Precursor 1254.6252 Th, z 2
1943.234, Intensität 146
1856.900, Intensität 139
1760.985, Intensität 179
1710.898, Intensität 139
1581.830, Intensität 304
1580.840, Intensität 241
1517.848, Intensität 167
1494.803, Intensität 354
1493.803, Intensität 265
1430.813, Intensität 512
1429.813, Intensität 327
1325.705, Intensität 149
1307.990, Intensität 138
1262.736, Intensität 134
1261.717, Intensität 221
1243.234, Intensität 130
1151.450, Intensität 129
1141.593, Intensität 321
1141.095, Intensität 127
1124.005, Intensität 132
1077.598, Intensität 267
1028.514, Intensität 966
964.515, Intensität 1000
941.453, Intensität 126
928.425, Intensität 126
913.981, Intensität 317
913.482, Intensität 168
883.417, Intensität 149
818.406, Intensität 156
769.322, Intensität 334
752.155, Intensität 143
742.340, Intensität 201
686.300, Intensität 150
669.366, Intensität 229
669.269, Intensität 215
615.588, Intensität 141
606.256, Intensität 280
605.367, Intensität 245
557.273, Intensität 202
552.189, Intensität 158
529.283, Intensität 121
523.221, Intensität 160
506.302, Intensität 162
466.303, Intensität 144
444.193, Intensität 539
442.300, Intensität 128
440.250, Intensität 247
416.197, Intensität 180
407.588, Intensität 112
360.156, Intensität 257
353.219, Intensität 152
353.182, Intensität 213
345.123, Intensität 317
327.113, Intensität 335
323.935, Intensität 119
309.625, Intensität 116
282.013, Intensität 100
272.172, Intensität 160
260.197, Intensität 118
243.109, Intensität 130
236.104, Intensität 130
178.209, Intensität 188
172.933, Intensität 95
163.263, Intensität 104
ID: GANPSC(cam)VIESPAALLPFDYM(ox)VIK
ID confidence: 0.90
PTMs: carbamidomethylation on C6 and oxidation on M20
Chemical formula: C113H178N26O34S2
Explained intensity: 63%
Bond coverage: 10 of 22
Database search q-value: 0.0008
Neutral mass: 2507.236 Da
Assignments: 243.109 -> b3+, 260.197 -> y2+, 327.113 -> internal PSC(cam)-H2O, 345.123 -> internal PSC(cam), 353.219 -> internal PAAL, 360.156 -> internal PFD, 442.300 -> y4-CH4SO+, 444.193 -> internal PSC(cam)V, 466.303 -> internal PAALL, 506.302 -> y4+, 523.221 -> internal PFDY, 557.273 -> internal PSC(cam)VI, 605.367 -> y5-CH4SO+, 669.269 -> b7-NH3+, 669.366 -> y5+, 686.300 -> b7+, 769.322 -> internal PFDYM(ox)V, 928.425 -> b9+, 964.515 -> y8-CH4SO+, 1028.514 -> y8+, 1077.598 -> y9-CH4SO+, 1141.593 -> y9+, 1261.717 -> y11-CH4SO+, 1325.705 -> y11+, 1429.813 -> y13-CH4SO+, 1430.813 -> y13-CH4SO+ 13C, 1493.803 -> y13+, 1494.803 -> y13+ 13C, 1580.840 -> y14+, 1581.830 -> y14+ 13C

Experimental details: Taxon: Flavobacterium johnsoniae UW101. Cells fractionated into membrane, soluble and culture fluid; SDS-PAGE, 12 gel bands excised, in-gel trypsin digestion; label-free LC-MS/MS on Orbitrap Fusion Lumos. Sample details: strain: UW101; extract: SDS-PAGE gel bands, trypsin digest. Digested with trypsin. Source instrument: Orbitrap Fusion Lumos.